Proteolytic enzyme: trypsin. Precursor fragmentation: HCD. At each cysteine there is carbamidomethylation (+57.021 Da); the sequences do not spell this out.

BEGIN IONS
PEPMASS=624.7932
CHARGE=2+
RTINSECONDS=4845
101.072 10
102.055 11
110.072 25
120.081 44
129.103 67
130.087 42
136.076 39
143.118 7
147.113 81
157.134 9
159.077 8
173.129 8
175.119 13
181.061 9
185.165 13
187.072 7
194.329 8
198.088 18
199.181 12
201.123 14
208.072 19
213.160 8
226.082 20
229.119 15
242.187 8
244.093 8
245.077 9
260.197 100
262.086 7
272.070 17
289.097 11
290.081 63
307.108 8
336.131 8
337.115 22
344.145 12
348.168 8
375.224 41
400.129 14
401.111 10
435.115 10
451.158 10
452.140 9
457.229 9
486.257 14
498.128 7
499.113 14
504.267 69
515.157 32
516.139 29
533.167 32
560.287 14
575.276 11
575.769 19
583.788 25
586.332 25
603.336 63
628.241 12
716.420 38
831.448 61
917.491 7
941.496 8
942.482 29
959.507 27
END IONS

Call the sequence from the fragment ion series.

The 2+ precursor ion, m/z 624.7932, has neutral mass 1247.572 Da.

From a start of water plus a proton (19.018), the y ions read from the C-terminal end:
y1 147.113: +128.095 = K
y2 260.197: +113.084 = L/I
y3 375.224: +115.027 = D
y4 504.267: +129.043 = E
y5 603.336: +99.069 = V
y6 716.420: +113.084 = L/I
y7 831.448: +115.028 = D
y8 959.507: +128.059 = Q
MH+ exceeds the last y ion by 289.07, corresponding to a gap consistent with C(+57.02) + E

Start at 1.007 (a proton) and follow the b series from the N-terminus:
b2 290.081: +289.074 = a gap consistent with C(+57.02) + E
b4 533.167: +243.086 = a gap consistent with D + Q, or E + N, or G + W

Putting the steps together: [289.074]QDLVEDLK. This is not a full sequence. L stands for leucine or isoleucine, which have the same mass.

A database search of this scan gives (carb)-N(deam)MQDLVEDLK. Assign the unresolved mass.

Gap 289.074 -> (carb)-N(deam)M (289.073)
Calculated mass 1247.570 Da; observed 1247.572 Da.

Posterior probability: 99%
Ion assignments: y(1) (147.11), y(2) (260.20), y(3) (375.22), y(4) (504.27), y(5) (603.34), y(6) (716.42), y(7) (831.45), y(8) (959.51), b(2) (290.08), b(4) (533.17), y(1)-H2O (129.10), y(1)-NH3 (130.09), y(2)-H2O (242.19), y(4)-H2O (486.26), y(8)-H2O (941.50), y(8)-NH3 (942.48), b(2)-H2O (272.07), b(3)-H2O (400.13), b(3)-NH3 (401.11), b(4)-H2O (515.16), b(4)-NH3 (516.14), b(5)-H2O (628.24), a(2) (262.09), internal-LV-CO (185.17), internal-DL-CO (201.12), internal-LV (213.16), internal-DL (229.12), internal-QD (244.09), internal-ED (245.08), internal-VED (344.15), internal-DLVE (457.23), imm. Q (101.07), imm. E (102.06)